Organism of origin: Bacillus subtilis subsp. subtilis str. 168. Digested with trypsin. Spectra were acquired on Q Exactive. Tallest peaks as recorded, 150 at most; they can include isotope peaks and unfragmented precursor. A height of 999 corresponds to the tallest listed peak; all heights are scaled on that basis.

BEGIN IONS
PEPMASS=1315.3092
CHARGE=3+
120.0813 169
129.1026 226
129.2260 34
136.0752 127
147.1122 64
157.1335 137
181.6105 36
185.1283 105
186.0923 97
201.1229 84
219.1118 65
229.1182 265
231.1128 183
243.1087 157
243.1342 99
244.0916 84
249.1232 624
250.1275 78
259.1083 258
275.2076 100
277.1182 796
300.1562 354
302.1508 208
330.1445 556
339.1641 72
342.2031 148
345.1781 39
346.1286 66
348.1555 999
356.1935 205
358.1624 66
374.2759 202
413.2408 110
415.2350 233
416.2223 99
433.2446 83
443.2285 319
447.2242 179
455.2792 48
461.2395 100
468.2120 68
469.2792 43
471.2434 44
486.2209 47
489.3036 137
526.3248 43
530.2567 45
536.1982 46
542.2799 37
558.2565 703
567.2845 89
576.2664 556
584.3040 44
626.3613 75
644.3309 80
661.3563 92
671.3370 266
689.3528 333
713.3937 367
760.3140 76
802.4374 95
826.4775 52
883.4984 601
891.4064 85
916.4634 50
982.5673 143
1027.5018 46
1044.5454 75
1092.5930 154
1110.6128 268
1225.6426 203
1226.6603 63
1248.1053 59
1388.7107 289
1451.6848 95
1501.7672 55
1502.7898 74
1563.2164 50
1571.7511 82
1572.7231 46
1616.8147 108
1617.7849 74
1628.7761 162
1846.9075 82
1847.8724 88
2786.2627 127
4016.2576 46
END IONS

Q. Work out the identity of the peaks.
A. 348.16 is b3; 277.12 is b2; 558.26 is b5-H2O; 249.12 is a2; 883.50 is y8; 330.14 is b3-H2O; 576.27 is b5; 713.39 is y6; 300.16 is int AID; 689.35 is b6; 443.23 is b4-H2O; 1388.71 is y12; 1110.61 is y10; 671.34 is b6-H2O; 229.12 is int ID; 259.11 is b2-H2O; 129.10 is y1-H2O; 356.19 is int LNQ; 1225.64 is y11; 374.28 is y3; 447.22 is int FAID; 120.08 is immonium F; 243.11 is int NQ; 342.20 is int IDL; 982.57 is y9; 157.13 is int AI-CO; 489.30 is y4; 136.08 is immonium Y; 413.24 is int AIDL; 1616.81 is y14; 185.13 is int AI; 461.24 is b4; 275.21 is y2; 243.13 is int EL; 802.44 is b7; 661.36 is a6; 244.09 is int EN; 201.12 is int LS; 433.24 is y8-H2O++; 1571.75 is y26++; 1846.91 is y16; 250.13 is a2 iso1; 1044.55 is b9; 626.36 is y5; 358.16 is int EDL; 219.11 is int FA; 147.11 is y1; 1248.11 is y21++; 826.48 is y7; 916.46 is b8; 1563.22 is y26-NH3++; 486.22 is int ENEL; 1027.50 is b9-NH3; 536.20 is int YENE; 469.28 is int LLNQ

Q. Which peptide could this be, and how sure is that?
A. EFAIDLLNQLYENELEYTEDLYDQVGLSHDVKK (confidence 0.99)